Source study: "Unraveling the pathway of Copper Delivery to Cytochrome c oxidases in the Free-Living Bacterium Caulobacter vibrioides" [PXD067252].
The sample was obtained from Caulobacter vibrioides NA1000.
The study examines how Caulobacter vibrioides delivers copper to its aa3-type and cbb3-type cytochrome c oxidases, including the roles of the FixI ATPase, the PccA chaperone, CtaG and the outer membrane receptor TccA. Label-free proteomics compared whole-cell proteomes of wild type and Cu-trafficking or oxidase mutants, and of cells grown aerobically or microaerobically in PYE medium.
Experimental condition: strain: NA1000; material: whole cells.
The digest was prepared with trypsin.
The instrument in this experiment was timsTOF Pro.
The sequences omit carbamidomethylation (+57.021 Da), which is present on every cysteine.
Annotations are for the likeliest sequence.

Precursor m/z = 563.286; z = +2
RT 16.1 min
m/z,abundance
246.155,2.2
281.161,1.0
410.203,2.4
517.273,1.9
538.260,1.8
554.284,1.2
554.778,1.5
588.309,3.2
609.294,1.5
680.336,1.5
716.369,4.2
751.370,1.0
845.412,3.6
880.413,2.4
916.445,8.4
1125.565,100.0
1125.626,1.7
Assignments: no ion series assigned
Ranked matches: none found